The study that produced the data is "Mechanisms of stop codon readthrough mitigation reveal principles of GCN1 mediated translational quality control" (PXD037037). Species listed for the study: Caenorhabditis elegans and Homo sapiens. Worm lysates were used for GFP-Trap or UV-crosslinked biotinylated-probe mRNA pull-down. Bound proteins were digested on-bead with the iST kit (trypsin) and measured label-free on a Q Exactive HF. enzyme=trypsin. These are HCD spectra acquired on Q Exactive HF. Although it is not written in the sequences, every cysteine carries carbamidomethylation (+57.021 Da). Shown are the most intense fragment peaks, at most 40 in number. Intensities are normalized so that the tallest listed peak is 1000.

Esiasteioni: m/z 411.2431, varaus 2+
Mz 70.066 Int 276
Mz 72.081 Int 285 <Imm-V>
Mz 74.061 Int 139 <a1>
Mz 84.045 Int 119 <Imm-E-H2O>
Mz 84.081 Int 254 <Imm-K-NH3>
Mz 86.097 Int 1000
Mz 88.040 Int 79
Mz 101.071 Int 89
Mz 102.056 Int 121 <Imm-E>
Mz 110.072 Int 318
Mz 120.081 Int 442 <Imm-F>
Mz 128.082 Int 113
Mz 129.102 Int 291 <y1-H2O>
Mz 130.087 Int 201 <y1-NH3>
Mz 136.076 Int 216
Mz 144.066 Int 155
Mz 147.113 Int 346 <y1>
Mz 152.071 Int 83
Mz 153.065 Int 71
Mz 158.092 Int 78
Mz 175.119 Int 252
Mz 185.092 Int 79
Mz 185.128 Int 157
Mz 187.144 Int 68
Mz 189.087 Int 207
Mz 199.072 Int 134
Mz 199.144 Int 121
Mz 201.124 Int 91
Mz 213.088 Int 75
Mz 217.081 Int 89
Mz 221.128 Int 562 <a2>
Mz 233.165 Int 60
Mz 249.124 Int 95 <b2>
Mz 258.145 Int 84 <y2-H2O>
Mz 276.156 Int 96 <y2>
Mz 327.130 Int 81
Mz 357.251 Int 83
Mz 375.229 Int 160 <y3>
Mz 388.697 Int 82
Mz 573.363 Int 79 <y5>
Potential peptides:
  TFVVVEK (probable, 90%)
Modified residues: none
Monoisotopic mass: 820.4695 Da
Matched intensity: 45%
Cleavages seen: 4 of 6
Precursor neutral mass: 820.472 Da